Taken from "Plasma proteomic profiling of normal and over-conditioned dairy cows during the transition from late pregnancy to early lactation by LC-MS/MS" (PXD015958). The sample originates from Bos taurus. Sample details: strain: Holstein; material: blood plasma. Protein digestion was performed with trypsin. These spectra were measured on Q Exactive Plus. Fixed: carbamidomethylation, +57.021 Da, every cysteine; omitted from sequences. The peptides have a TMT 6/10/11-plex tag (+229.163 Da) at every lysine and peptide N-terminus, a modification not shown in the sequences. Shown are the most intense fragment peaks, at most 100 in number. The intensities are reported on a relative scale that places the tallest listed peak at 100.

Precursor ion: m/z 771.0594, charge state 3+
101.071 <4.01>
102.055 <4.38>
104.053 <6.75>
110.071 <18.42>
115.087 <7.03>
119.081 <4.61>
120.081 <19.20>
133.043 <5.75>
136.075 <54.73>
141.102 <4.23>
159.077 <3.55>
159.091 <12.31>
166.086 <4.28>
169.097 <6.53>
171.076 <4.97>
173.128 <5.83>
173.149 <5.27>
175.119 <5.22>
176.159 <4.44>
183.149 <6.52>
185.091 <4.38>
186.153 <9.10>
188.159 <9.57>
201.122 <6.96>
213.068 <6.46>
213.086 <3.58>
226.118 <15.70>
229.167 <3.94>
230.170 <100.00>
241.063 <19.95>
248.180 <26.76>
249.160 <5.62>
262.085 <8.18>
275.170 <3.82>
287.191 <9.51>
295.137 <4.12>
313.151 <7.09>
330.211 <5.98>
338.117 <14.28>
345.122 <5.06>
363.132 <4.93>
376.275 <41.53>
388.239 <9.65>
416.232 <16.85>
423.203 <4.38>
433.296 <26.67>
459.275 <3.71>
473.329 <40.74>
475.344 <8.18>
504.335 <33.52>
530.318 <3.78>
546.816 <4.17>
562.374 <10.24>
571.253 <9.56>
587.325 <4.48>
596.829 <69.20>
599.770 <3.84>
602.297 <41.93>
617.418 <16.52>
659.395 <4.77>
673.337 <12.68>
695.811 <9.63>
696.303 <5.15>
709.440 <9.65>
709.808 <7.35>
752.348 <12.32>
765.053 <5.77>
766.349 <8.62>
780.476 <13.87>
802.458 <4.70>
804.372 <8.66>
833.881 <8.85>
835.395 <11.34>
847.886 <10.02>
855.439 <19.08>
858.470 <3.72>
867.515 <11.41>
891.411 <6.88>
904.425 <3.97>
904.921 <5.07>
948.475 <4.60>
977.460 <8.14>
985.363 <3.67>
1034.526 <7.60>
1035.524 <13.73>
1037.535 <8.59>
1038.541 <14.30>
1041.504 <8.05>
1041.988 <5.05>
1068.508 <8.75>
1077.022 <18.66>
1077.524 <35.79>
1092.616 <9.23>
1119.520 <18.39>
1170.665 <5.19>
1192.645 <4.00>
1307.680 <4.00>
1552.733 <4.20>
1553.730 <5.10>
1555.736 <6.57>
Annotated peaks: nothing assigned
Peptide call: no reliable match
Measured neutral mass: 2310.156 Da